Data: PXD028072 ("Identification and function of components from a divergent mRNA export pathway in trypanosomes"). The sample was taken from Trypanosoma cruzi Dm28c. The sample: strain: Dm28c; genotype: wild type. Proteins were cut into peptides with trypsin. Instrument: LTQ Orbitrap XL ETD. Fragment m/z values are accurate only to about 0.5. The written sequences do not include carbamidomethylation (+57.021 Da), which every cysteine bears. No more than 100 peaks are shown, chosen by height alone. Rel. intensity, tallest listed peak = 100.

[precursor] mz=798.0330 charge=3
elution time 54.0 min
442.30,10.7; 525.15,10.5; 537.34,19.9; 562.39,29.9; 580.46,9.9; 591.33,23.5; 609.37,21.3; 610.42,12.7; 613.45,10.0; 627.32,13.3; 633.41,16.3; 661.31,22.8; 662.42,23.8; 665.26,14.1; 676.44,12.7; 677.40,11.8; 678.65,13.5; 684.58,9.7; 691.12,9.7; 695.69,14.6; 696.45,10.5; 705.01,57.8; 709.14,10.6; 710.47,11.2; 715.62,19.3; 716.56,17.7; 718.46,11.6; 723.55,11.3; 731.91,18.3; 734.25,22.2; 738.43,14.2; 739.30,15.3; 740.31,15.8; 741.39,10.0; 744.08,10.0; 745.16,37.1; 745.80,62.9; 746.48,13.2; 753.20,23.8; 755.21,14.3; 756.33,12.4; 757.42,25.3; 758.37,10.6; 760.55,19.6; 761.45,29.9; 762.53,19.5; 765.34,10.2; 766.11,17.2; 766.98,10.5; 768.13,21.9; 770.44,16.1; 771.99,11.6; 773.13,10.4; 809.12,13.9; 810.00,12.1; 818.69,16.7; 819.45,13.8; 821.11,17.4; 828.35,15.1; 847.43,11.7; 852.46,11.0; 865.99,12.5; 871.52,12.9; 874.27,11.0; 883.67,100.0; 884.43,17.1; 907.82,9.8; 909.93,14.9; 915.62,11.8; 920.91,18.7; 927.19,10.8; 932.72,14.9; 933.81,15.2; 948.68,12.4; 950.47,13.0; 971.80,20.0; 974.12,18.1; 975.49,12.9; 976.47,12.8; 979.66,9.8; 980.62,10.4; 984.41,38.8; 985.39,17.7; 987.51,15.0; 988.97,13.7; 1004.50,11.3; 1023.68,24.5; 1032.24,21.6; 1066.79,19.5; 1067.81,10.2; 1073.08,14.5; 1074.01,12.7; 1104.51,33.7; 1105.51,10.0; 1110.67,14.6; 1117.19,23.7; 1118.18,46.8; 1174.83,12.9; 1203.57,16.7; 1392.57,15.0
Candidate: LDTPTVEDIGSCDNVDVSDVGGK
Conf.: 90%
Mods: only the fixed ones
Elemental formula: C97H158N26O42S
Theoretical neutral mass: 2391.0748 Da
Error: +1.0 ppm
Matched intensity: 23%
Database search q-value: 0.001
Source protein: CCT-theta (TCDM_05987, V5BD32)
Residues: 331-353
Matched peaks: y17 2+ at 883.67, y14 2+ at 705.01, b9 at 984.41, y11 at 1104.51, y6 at 562.39, y15 2+ at 761.45, y7 at 661.31, y20 2+ at 1032.24, b9 M+1 at 985.39, b15 2+ at 809.12, b6 at 627.32, b8 at 871.52, y13 2+ at 676.44, y11 M+1 at 1105.51